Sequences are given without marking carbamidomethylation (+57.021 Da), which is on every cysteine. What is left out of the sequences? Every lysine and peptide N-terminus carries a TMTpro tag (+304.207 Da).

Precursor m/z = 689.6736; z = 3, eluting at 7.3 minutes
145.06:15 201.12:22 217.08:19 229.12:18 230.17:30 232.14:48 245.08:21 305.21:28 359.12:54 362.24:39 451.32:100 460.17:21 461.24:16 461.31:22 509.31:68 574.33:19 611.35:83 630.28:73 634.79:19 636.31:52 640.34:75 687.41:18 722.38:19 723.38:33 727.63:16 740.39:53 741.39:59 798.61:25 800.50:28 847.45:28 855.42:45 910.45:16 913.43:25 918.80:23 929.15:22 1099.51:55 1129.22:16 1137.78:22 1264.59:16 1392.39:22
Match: GFMTN(deam)GADIDECK
Probability correct: 95%
PTMs: deamidation on N5
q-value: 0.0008
Neutral mass: 2065.999 Da
Explained peaks:
145.06 15 unknown
201.12 22 internal-DI-CO
217.08 19 internal-TN(deam)
229.12 18 internal-DI
230.17 30 unknown
232.14 48 unknown
245.08 21 internal-DE
305.21 28 cleaved tag
359.12 54 internal-N(deam)GAD
362.24 39 b1
451.32 100 y1
460.17 21 unknown
461.24 16 unknown
461.31 22 unknown
509.31 68 b2
574.33 19 unknown
611.35 83 y2
630.28 73 unknown
634.79 19 unknown
636.31 52 unknown
640.34 75 b3
687.41 18 unknown
722.38 19 y3-H2O
723.38 33 b4-H2O
727.63 16 unknown
740.39 53 y3
741.39 59 b4
798.61 25 unknown
800.50 28 unknown
847.45 28 unknown
855.42 45 y4
910.45 16 unknown
913.43 25 b6
918.80 23 unknown
929.15 22 unknown
1099.51 55 b8
1129.22 16 unknown
1137.78 22 unknown
1264.59 16 unknown
1392.39 22 unknown

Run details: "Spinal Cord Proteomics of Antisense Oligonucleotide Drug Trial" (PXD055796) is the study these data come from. The biological source of the sample is Homo sapiens. Experimental condition: run type: fraction series; material: spinal cord tissue; extract: high-pH reversed-phase peptide fraction; fraction: 58. Protease for the digest: trypsin. Precursors were fragmented using HCD; instrument: Orbitrap Astral.